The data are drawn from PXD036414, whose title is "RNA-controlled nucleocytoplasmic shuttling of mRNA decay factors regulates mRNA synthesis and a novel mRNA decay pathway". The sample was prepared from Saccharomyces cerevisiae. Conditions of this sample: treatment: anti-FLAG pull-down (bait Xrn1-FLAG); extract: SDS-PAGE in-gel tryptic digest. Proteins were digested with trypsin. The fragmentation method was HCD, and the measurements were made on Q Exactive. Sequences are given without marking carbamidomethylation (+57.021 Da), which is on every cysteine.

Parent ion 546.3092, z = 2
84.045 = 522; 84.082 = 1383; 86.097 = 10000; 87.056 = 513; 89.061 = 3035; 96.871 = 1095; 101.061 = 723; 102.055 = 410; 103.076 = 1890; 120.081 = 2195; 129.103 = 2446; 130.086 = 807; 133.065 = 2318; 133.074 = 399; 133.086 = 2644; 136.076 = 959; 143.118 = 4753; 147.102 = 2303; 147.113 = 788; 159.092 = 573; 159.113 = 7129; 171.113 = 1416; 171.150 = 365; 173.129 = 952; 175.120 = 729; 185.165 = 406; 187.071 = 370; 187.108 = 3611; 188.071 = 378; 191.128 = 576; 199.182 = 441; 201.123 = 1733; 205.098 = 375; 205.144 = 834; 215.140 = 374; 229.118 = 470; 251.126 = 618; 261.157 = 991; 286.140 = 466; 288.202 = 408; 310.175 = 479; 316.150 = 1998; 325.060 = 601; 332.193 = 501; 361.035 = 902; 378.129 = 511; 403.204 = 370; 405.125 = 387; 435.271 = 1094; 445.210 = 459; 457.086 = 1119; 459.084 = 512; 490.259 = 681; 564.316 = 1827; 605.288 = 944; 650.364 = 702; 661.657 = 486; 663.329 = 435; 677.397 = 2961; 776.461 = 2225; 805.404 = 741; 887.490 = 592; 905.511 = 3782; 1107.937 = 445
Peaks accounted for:
84.045	immonium E-H2O
86.097	immonium L/I
102.055	immonium E
120.081	immonium F
159.113	a2
175.120	y1
187.108	b2
201.123	int. VE-CO
229.118	int. VE
261.157	int. FL
288.202	y2
316.150	b3
435.271	y3
564.316	y4
677.397	y5
776.461	y6
887.490	y7-H2O
905.511	y7
First choice: SVEVLEFLR, high, 99%
Modifications: none | Mass error: +1.5 ppm | Explained intensity: 49% | Backbone bonds with an ion: 7 of 8 | Protein match: AP-3 complex subunit delta (APL5, Q08951) | Order taken from the database: S1-V2